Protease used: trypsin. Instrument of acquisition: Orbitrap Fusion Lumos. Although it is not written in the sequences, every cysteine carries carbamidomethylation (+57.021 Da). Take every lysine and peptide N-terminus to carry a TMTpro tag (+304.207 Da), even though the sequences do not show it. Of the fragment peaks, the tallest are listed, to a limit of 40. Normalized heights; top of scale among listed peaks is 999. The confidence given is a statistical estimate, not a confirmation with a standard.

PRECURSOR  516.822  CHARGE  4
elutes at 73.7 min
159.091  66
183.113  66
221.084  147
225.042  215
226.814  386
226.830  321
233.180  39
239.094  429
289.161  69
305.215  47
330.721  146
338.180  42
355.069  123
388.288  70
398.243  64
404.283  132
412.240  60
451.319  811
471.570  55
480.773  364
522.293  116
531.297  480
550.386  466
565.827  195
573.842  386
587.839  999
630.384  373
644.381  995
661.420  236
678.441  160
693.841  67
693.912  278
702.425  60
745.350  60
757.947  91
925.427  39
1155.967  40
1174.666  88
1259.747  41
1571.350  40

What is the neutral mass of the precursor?
Subtract 1.00728 from the m/z and multiply the result by 4: 2063.259 Da.

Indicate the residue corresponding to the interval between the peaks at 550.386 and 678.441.
The residue mass of glutamine (Q) is 128.059, which matches the gap of 128.055.

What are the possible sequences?
VLRDGDTLLVQVK
Conf.: 99%

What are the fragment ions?
451.319 y1, 550.386 y2, 678.441 y3, 404.283 b1, 480.773 b6++, 531.297 b7++, 1174.666 b8, 587.839 b8++, 644.381 b9++, 693.912 b10++, 757.947 b11++, 661.420 y3-NH3, 1259.747 y9-NH3, 630.384 y9-NH3++, 522.293 b7-H2O++, 305.215 tag ion

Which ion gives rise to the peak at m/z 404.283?
That's b1 at m/z 404.283, in other words the first residue (V), charge 1+.

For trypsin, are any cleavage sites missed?
Uncut after R3; total 1.